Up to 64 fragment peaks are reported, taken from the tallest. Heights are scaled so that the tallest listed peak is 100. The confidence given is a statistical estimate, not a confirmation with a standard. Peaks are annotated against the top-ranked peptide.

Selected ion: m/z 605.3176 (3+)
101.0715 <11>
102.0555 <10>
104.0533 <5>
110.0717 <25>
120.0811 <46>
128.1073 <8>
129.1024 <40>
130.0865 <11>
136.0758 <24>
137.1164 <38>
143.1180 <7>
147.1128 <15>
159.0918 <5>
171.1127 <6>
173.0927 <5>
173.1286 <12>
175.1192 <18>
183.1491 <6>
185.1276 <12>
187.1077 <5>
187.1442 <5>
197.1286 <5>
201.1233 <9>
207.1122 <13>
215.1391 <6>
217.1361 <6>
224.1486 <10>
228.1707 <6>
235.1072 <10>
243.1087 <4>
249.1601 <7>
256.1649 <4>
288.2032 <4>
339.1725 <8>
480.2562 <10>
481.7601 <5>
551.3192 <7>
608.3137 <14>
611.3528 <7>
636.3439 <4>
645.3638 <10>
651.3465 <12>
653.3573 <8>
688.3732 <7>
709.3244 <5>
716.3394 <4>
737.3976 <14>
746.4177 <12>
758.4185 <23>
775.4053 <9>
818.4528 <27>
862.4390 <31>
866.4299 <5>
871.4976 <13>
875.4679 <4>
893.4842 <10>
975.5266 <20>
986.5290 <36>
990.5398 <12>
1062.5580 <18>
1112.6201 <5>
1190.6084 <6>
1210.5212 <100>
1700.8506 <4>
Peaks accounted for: 185.1276 [y1+ +R[Label:13C(6)15N(4)]], 636.3439 [y5+], 737.3976 [y6+ +T], 866.4299 [y7+ +E], 716.3394 [y12++], 1700.8506 [y15+ +GLV], 171.1127 [b2+ +LG], 143.1180 [a2+], 102.0555 [Imm-E], 110.0717 [Imm-H]
Best hit: LGLVDHDVVETSNLHR[Label:13C(6)15N(4)] (85%)
Modified residues: a heavy SILAC label on R16; Theoretical neutral mass: 1812.9358 Da; Mass error: -2.6 ppm; Explained intensity: 11%; Bond coverage: 7 of 15; Protein's organism: Gallus gallus; Stretches of unproven order: L3-V4, D5-V9, S12-H15

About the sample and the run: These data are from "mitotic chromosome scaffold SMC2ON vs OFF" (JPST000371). Material from Gallus gallus was analysed. Sample conditions: material: mitotic chromosome scaffold; silac mix: SMC2 on versus SMC2 off. Peptides were produced with trypsin as the protease. Spectra were acquired on LTQ Orbitrap Velos.